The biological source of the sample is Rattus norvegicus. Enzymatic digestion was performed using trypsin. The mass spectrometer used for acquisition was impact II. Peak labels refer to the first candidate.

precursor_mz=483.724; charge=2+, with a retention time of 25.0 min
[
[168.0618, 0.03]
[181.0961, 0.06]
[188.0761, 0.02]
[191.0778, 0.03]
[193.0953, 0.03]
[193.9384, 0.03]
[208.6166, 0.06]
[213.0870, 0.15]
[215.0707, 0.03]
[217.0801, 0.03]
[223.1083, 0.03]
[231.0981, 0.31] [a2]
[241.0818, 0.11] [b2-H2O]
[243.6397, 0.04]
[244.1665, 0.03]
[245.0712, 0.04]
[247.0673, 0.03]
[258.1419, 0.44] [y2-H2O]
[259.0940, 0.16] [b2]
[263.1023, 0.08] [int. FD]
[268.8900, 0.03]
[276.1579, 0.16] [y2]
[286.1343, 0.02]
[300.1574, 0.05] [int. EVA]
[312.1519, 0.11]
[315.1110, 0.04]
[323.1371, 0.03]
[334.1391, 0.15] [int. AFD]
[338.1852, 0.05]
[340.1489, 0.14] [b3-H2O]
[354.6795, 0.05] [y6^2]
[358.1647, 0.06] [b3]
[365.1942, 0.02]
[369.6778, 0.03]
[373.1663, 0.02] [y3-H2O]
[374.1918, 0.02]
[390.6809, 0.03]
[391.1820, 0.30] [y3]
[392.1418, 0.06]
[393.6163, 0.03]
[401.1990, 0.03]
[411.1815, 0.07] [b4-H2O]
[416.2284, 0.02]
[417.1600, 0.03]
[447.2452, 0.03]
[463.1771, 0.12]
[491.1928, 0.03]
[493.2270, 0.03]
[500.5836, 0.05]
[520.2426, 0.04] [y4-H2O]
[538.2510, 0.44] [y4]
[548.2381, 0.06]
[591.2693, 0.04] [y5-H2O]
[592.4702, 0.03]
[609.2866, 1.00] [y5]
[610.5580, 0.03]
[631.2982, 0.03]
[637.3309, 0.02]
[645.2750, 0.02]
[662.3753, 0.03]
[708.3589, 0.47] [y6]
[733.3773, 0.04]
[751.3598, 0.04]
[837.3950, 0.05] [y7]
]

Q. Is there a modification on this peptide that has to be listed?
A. Modifications to report: none.

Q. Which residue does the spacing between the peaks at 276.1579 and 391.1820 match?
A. Taking the difference yields 115.0241, in agreement with aspartate (D), residue mass 115.0269.

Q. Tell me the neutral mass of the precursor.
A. From (m/z − 1.00728) × 2 we get 965.433 Da.

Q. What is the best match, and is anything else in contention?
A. EEVAFDEK (0.99)

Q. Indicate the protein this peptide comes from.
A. Protein disulfide-isomerase (P4hb, P04785), residues 380 to 387.